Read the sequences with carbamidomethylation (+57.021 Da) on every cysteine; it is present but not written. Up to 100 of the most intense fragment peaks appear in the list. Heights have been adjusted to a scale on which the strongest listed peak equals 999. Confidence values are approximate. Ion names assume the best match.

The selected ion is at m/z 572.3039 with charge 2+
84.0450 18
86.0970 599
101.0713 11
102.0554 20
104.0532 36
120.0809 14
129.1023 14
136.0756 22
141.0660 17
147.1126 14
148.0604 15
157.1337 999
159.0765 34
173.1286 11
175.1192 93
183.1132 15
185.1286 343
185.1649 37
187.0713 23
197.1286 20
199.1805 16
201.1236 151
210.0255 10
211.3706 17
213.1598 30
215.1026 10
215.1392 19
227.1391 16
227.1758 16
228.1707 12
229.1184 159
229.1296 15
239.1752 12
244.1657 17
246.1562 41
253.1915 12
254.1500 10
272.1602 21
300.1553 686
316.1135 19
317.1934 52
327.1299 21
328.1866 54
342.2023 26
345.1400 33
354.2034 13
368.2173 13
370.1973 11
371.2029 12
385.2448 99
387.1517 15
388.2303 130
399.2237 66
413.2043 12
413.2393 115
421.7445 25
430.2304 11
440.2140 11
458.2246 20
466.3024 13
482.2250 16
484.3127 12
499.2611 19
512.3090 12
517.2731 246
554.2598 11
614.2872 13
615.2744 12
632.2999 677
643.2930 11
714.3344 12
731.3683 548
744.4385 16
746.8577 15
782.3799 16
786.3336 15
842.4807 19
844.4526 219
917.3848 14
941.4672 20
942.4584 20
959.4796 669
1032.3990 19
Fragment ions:
84.05 E-H2O immonium
86.10 L/I immonium
102.06 E immonium
157.13 a2
175.12 y1
185.13 b2
185.16 int(LV-CO)
201.12 int(ID-CO)
213.16 int(LV)
215.10 int(VD)
229.12 int(ID)
229.13 y2-NH3
246.16 y2
272.16 a3
300.16 b3
316.11 int(DEA)
317.19 y3
328.19 int(DLV)
342.20 int(IDL)
371.20 y4-NH3
385.24 a4
387.15 int(DEAA)
388.23 y4
413.24 b4
484.31 a5
499.26 y5-H2O
512.31 b5
517.27 y5
614.29 y6-H2O
615.27 y6-NH3
632.30 y6
731.37 y7
844.45 y8
941.47 y9-H2O
942.46 y9-NH3
959.48 y9
Putative peptide: AIDLVDEAAAR
Assignment confidence: 99%
Mods: none
Theoretical neutral mass: 1142.5932 Da
Bonds covered: 9 of 10
Taxon: Synechocystis sp.
Observed mass: 1142.593 Da

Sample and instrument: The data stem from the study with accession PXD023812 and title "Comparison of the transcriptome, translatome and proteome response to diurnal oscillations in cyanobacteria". The sample analysed here came from Synechocystis sp. PCC 6803 substr. GT-I. Recorded for this sample: strain: PCC 6803 substrain GT-I; material: cells; medium: BG-11; setting: turbidostat photobioreactor, artificial day-night light regime, 7% CO2. Enzymatic digestion was performed using trypsin. Instrument: Q Exactive HF, HCD.